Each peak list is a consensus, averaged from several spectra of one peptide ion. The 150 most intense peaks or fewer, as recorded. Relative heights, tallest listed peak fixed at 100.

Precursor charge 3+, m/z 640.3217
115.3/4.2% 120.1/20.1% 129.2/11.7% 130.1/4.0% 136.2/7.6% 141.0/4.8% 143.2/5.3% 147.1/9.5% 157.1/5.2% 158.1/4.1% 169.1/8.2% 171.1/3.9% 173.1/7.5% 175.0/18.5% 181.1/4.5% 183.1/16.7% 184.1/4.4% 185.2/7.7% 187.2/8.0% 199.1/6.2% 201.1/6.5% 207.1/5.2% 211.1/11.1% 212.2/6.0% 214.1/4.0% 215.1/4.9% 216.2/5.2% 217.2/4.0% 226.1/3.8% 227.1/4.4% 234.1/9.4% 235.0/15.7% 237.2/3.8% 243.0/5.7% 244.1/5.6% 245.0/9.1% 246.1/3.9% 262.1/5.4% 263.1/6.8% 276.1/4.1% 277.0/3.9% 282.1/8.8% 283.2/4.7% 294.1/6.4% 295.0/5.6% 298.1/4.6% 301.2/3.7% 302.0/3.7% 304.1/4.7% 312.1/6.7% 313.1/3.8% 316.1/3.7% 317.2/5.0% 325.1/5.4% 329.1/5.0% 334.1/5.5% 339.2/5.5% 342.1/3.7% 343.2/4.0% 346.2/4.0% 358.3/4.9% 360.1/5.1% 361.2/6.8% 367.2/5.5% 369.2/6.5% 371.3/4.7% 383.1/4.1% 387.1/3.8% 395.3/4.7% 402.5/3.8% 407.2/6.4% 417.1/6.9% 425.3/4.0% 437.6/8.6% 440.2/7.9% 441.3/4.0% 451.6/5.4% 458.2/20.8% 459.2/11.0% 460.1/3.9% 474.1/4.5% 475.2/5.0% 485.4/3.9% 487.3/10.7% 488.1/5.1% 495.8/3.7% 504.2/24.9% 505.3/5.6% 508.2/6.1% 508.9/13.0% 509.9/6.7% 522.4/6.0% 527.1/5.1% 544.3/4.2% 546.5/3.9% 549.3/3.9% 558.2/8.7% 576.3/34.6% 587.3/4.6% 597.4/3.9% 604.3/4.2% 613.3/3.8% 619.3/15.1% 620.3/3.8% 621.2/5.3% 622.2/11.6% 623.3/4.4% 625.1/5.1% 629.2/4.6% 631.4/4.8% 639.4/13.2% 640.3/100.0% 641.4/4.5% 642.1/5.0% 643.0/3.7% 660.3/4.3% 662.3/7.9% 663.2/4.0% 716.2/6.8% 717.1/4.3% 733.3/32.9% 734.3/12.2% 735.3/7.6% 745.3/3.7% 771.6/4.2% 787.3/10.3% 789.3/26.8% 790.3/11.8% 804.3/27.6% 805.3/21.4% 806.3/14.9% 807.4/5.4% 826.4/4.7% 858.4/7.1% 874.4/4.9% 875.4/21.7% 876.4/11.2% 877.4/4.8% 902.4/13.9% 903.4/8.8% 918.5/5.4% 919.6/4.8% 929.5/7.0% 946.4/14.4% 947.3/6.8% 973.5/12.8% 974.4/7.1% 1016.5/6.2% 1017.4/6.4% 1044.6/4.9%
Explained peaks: 120.1 -> imm(F), 157.1 -> y1-18, 175.0 -> y1, 245.0 -> b2, 304.1 -> y2, 346.2 -> b3, 487.3 -> b9^2+, 504.2 -> y4, 505.3 -> y4 iso1, 558.2 -> b11^2+, 587.3 -> b5, 619.3 -> y5, 620.3 -> y5 iso1, 733.3 -> y6, 734.3 -> y6 iso1, 787.3 -> y15^2+ or y7-17, 789.3 -> b7, 790.3 -> b7 iso1, 804.3 -> y7, 875.4 -> y8, 876.4 -> y8 iso1, 902.4 -> b8, 903.4 -> b8 iso1, 946.4 -> y9, 947.3 -> y9 iso1, 973.5 -> b9, 974.4 -> b9 iso1, 1017.4 -> y10, 1044.6 -> b10
Best hit: FPTLQSDIAAAANDSLER
Estimated confidence: 99%
Alternative assignments: none in contention
Modified residues: none
Formula: C82H131N23O30
Explained intensity: 30%
Stretches of unproven order: F1-P2, L4-Q5, S6-D7, S15-L16

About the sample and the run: Sample from Zea mays. Fragmentation by HCD. Fragments were measured at unit resolution, so match them within 0.5 m/z.